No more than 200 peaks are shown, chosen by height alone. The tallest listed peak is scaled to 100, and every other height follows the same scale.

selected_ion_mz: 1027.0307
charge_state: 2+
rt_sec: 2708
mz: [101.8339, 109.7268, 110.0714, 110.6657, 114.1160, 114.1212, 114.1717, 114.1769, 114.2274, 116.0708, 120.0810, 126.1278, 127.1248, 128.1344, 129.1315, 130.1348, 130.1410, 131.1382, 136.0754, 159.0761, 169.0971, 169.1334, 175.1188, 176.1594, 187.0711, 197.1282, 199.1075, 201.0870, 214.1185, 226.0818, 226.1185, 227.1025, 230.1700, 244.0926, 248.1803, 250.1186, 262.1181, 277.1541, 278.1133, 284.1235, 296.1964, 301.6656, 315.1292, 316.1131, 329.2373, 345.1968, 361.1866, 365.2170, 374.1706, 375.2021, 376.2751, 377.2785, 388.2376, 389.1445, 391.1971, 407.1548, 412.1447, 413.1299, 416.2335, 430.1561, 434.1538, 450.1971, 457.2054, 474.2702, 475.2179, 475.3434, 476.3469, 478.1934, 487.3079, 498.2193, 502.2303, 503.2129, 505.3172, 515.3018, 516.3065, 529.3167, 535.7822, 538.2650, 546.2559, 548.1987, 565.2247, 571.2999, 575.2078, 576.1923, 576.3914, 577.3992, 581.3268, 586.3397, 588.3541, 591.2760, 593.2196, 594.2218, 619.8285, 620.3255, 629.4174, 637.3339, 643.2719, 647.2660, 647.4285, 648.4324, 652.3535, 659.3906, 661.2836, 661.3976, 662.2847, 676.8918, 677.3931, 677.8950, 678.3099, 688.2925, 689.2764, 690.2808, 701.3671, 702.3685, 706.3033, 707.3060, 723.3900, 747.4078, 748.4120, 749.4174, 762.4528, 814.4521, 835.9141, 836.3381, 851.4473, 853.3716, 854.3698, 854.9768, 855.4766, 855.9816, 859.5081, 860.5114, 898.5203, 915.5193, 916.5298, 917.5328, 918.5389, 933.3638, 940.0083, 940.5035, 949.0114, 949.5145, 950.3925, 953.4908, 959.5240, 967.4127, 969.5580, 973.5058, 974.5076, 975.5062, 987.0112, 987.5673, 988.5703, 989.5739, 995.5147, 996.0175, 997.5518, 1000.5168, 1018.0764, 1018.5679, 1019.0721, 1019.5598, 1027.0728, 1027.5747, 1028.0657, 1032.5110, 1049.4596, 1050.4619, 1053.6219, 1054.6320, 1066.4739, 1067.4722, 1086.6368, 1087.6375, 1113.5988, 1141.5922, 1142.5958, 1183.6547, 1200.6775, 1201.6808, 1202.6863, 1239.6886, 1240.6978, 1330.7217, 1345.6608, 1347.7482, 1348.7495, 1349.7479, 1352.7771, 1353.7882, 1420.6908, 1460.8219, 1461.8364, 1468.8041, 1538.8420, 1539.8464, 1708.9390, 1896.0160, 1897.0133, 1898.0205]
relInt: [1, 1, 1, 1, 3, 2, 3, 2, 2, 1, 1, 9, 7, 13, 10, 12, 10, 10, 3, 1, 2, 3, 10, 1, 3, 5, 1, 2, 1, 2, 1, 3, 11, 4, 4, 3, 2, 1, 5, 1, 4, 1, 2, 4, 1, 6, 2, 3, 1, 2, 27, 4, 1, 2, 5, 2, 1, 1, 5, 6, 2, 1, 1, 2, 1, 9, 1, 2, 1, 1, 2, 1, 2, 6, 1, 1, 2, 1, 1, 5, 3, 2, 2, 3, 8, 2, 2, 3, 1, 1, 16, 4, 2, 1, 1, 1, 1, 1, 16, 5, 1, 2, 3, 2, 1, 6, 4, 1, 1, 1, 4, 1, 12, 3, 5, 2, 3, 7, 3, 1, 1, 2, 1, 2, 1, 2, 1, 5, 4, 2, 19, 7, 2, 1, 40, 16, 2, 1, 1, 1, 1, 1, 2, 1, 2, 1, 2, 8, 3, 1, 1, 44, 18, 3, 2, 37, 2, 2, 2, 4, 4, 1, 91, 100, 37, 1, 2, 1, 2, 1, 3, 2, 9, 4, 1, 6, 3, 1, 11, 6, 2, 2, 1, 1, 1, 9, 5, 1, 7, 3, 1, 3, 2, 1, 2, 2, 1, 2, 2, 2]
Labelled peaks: 376.28 y1 +K(tmt), 475.34 y2 +V, 576.39 y3 +T, 647.43 y4 +A, 762.45 y5 +D, 859.51 y6 +P, 916.53 y7 +G, 987.57 y8 +A, 1086.64 y9 +V, 1200.68 y10 +N, 1347.75 y11 +F, 1460.82 y12 +L, 187.07 b2 +DA, 316.11 b3 +E, 430.16 b4 +N, 593.22 b5 +Y, 706.30 b6 +L, 853.37 b7 +F, 967.41 b8 +N, 1066.47 b9 +V, 629.42 y4-H2O, 898.52 y7-H2O, 969.56 y8-H2O, 1183.65 y10-NH3, 1330.72 y11-NH3, 412.14 b4-H2O, 413.13 b4-NH3, 575.21 b5-H2O, 576.19 b5-NH3, 688.29 b6-H2O, 689.28 b6-NH3, 836.34 b7-NH3, 950.39 b8-NH3, 1049.46 b9-NH3, 159.08 a2, 565.22 a5, 678.31 a6, 201.09 internal AE, 214.12 internal NV, 226.08 internal EN-H2O, 226.12 internal AGP, 244.09 internal EN, 250.12 internal NY-CO, 262.12 internal FN, 277.15 internal YL, 278.11 internal NY, 284.12 internal PDA, 315.13 internal AEN, 361.19 internal FNV, 375.20 internal LFN, 389.14 internal ENY-H2O, 391.20 internal NYL, 407.15 internal ENY, 474.27 internal LFNV, 478.19 internal AENY, 538.27 internal NYLF, 120.08 F immonium, 136.08 Y immonium, 230.17 tag ion, 126.13 reporter ion, 127.12 reporter ion, 128.13 reporter ion, 129.13 reporter ion, 130.13 reporter ion, 130.14 reporter ion, 131.14 reporter ion, 377.28 y1 M+1, 476.35 y2 M+1, 577.40 y3 M+1, 594.22 b5 M+1, 648.43 y4 M+1, 690.28 b6-NH3 M+1, 707.31 b6 M+1, 854.37 b7 M+1, 860.51 y6 M+1, 917.53 y7 M+1, 918.54 y7 M+2, 988.57 y8 M+1, 989.57 y8 M+2, 1050.46 b9-NH3 M+1, 1067.47 b9 M+1, 1087.64 y9 M+1, 1201.68 y10 M+1, 1202.69 y10 M+2, 1348.75 y11 M+1, 1349.75 y11 M+2, 1461.84 y12 M+1
Leading candidate: DAENYLFNVAGPDATVK(tmt)
Conf.: 0.99
Lower-ranked matches: none
Modified residues: a TMT 6/10/11-plex tag on K17
Molecular formula: C89[13C]4H142N21[15N]O30
Calculated mass: 2052.0367 Da
Mass error: +5.0 ppm
Bond coverage: 15 of 16
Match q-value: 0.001
Protein match: Protein HflK (hflK, A0A6P1ZMT4)
Measured neutral mass: 2052.047 Da
Residues the ladder does not order: D1-A2

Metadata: The sample was sourced from Oceanidesulfovibrio marinus. Conditions of this sample: run type: fraction series; strain: CS1; material: cells. For digestion, trypsin was used. Data were collected with HCD fragmentation on Q Exactive Plus.